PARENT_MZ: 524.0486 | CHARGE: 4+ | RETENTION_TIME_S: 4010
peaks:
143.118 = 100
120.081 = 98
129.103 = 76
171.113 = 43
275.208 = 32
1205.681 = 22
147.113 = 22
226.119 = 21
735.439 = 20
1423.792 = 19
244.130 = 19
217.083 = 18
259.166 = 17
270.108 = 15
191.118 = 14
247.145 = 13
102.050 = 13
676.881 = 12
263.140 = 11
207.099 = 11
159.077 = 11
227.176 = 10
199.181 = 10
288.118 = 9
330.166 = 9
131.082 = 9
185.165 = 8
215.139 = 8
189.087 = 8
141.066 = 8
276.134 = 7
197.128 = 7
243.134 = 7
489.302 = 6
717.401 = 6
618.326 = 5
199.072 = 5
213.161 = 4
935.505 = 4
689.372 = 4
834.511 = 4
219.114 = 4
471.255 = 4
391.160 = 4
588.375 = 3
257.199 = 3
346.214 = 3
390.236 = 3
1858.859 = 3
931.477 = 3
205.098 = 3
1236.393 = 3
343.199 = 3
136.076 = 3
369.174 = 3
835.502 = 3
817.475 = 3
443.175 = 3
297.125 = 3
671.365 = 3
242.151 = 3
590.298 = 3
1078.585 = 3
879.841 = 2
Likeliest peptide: GLASELVAFGADKVFVVDKK
Match confidence: 99%
Modifications: none
Mass error: +4.0 ppm
Share of listed intensity explained: 81%
Cleavages seen: 12 of 19
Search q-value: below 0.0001
Source protein: Electron transfer flavoprotein subunit alpha (etfA, A0A0B7GWC8)
Location: 53-72
Neutral mass: 2092.165 Da
Order taken from the database: G1-L2, S4-V7, G10-K13
Fragment assignments: 120.081 = F immonium; 129.103 = y1-H2O; 131.082 = internal-AS-CO; 141.066 = internal-AS-H2O; 143.118 = a2; 147.113 = y1; 159.077 = internal-AS; 171.113 = b2; 185.165 = internal-LV-CO; 189.087 = internal-SE-CO; 191.118 = internal-AF-CO; 199.072 = internal-SE-H2O; 205.098 = internal-FG; 213.161 = internal-LV; 215.139 = internal-EL-CO; 217.083 = internal-SE; 219.114 = internal-AF; 242.151 = b3; 243.134 = internal-EL; 244.130 = internal-DK; 247.145 = internal-VF; 257.199 = y2-H2O; 270.108 = internal-ASE-H2O; 275.208 = y2; 276.134 = internal-AFG; 288.118 = internal-ASE; 330.166 = internal-SEL; 343.199 = internal-DKV; 346.214 = internal-VFV; 390.236 = y3; 391.160 = internal-FGAD; 489.302 = y4; 588.375 = y5; 671.365 = b14-NH3++; 676.881 = y12++; 735.439 = y6; 817.475 = y7-NH3; 834.511 = y7; 1205.681 = y11; 1423.792 = y13

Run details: Experimental condition: material: cell pellet. Proteins were proteolysed with trypsin. Instrument for these spectra: Q Exactive.